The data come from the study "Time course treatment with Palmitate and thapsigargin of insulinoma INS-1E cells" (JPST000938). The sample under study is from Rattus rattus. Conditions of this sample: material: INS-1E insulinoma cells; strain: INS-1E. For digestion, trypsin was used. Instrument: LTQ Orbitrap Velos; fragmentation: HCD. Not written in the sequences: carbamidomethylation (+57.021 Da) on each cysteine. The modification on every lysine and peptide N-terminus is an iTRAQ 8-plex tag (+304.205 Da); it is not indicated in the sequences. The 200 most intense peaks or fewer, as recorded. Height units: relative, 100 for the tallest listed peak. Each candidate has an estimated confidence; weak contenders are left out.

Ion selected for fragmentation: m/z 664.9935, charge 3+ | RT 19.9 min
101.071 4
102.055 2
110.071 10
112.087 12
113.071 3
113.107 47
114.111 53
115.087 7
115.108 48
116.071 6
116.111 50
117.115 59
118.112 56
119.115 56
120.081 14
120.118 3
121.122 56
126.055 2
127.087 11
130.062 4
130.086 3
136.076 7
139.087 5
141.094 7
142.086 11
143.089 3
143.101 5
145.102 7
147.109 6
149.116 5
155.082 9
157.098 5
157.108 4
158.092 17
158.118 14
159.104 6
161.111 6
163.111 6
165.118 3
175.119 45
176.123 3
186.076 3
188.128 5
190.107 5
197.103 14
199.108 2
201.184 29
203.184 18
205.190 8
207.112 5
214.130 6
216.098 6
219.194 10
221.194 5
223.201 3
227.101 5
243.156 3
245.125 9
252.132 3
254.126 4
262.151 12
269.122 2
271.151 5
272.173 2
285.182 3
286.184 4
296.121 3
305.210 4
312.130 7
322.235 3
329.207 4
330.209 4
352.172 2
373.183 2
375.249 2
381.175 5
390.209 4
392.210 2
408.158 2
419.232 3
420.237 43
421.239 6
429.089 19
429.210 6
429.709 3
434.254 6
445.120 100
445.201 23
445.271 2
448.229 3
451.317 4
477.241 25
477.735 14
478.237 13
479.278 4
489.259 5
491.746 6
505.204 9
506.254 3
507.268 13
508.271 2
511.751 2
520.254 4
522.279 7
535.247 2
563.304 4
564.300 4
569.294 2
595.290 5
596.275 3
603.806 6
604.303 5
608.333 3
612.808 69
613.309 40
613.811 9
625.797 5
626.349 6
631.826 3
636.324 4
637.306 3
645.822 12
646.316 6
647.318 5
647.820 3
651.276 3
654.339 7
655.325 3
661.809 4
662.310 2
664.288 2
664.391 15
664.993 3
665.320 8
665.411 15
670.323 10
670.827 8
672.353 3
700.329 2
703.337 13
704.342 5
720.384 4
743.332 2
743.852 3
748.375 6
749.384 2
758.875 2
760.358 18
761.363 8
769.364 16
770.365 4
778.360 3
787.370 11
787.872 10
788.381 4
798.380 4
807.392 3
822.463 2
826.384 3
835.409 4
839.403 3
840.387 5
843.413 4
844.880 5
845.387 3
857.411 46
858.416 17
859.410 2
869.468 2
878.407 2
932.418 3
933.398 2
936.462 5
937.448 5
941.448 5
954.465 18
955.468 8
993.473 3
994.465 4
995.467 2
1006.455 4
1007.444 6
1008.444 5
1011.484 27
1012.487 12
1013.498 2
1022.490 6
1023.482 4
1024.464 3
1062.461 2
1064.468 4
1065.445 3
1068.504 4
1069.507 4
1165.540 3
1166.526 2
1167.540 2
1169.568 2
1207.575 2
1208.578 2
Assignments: 101.07 is imm Q, 102.06 is imm E, 112.09 is imm R-NH3, 113.11 is reporter ion, 114.11 is reporter ion, 115.11 is reporter ion, 116.11 is reporter ion, 117.12 is reporter ion, 118.11 is reporter ion, 119.12 is reporter ion, 120.12 is reporter ion, 121.12 is reporter ion, 127.09 is GP-CO internal, 155.08 is GP internal, 157.11 is y1-H2O, 158.09 is y1-NH3, 175.12 is y1, 176.12 is y1 M+1, 199.11 is PE-CO internal, 214.13 is GR internal, 216.10 is SQ internal, 227.10 is PE internal, 245.13 is y2-NH3, 252.13 is GPP internal, 262.15 is y2, 271.15 is GRG internal, 305.21 is cleaved tag, 352.17 is y6++, 373.18 is y3-NH3, 381.18 is PGPE internal, 390.21 is y3, 420.24 is b1, 421.24 is b1 M+1, 429.21 is y8++, 429.71 is y8++ M+1, 477.24 is y4, 477.74 is y9++, 478.24 is y9++ M+1, 479.28 is a2, 489.26 is b2-H2O, 491.75 is b6++, 507.27 is b2, 508.27 is b2 M+1, 520.25 is b7++, 596.28 is PGPESQ internal, 603.81 is y12-H2O++, 604.30 is y12-H2O++ M+1, 612.81 is y12++, 613.31 is y12++ M+1, 613.81 is y12++ M+2, 626.35 is a3, 636.32 is b3-H2O, 637.31 is b10-NH3++, 645.82 is b10++, 646.32 is b10++ M+1, 654.34 is b3, 661.81 is y13-NH3++, 662.31 is y13-NH3++ M+1, 664.99 is parent+++, 670.32 is y13++, 670.83 is y13++ M+1, 703.34 is y6, 704.34 is y6 M+1, 743.33 is y7-NH3, 743.85 is y14++, 758.88 is b12++, 760.36 is y7, 761.36 is y7 M+1, 769.36 is b4, 770.37 is b4 M+1, 778.36 is y15-H2O++, 787.37 is y15++, 787.87 is y15++ M+1, 788.38 is y15++ M+2, 826.38 is b5, 839.40 is y8-H2O, 840.39 is y8-NH3, 857.41 is y8, 858.42 is y8 M+1, 859.41 is y8 M+2, 954.47 is y9, 955.47 is y9 M+1, 993.47 is y10-H2O, 994.47 is y10-NH3, 995.47 is y10-NH3 M+1, 1011.48 is y10, 1012.49 is y10 M+1, 1013.50 is y10 M+2, 1022.49 is b7-NH3, 1023.48 is b7-NH3 M+1, 1207.58 is y12-NH3, 1208.58 is y12-NH3 M+1
Putative peptide: DSFDGRGPPGPESQSR (confidence 99%)
PTMs: only the fixed ones
Elemental formula: C76[13C]7H129N26[15N]O30
Calculated mass: 1991.9604 Da
Matched intensity: 64%
Cleavages seen: 14 of 15
From protein: Nuclear receptor coactivator 5 (Ncoa5, A0A8I6AHM9)
Residues: 157-172
Residues whose order the peaks leave open: P11-E12